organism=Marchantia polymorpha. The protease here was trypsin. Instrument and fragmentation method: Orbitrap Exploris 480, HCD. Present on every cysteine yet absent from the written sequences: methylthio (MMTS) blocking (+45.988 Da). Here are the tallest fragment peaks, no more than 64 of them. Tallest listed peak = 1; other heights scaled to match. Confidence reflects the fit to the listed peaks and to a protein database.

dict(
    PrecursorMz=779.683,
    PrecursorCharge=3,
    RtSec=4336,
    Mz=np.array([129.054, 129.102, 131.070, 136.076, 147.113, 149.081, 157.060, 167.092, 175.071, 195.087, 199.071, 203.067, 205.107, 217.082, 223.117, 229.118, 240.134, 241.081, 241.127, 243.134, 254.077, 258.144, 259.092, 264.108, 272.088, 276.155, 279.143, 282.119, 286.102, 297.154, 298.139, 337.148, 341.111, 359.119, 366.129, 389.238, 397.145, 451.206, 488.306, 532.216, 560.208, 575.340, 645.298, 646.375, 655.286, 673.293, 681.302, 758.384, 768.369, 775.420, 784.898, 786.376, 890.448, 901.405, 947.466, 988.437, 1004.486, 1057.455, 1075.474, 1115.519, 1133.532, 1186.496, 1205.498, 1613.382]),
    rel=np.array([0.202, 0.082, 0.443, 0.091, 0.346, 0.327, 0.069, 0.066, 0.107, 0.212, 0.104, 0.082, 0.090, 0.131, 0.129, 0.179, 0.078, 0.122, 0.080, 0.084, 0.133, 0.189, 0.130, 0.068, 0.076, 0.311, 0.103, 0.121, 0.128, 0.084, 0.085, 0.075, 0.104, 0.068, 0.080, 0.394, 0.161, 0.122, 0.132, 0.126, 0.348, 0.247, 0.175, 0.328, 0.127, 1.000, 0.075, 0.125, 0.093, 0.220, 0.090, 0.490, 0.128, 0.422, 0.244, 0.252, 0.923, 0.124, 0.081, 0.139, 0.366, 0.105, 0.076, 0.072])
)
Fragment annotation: {"147.11": "y1", "276.16": "y2", "389.24": "y3", "488.31": "y4", "575.34": "y5", "646.38": "y6", "775.42": "y7", "890.45": "y8", "947.47": "y9", "1004.49": "y10", "1133.53": "y11", "195.09": "b2", "282.12": "b3", "397.15": "b4", "560.21": "b5", "673.29": "b6", "337.15": "b6++", "786.38": "b7", "901.41": "b8", "451.21": "b8++", "988.44": "b9", "1075.47": "b10", "129.10": "y1-H2O", "258.14": "y2-H2O", "1115.52": "y11-H2O", "264.11": "b3-H2O", "655.29": "b6-H2O", "768.37": "b7-H2O", "1057.46": "b10-H2O", "1186.50": "b11-H2O", "167.09": "a2", "532.22": "a5", "645.30": "a6", "758.38": "a7", "157.06": "SS-H2O internal", "175.07": "SS internal", "199.07": "SE-H2O internal", "203.07": "SD internal", "217.08": "SE internal", "229.12": "LD internal", "241.08": "EE-H2O internal", "243.13": "IE internal", "259.09": "EE internal", "359.12": "EGGD internal", "366.13": "SDY internal", "136.08": "imm(Y)"}
Top hit: GHSDYLLDSSEEGGDEASVIEK
Certainty: 0.99
Modifications: none | Elemental formula: C97H149N25O42 | Intensity explained: 80% | Bond coverage: 20 of 21 | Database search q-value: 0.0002 | Protein match: H(+)-exporting diphosphatase (AXG93_4689s1650, A0A176WKK0) | Position in protein: 50-71 | Species: Marchantia polymorpha | Termini: one end was not made by the enzyme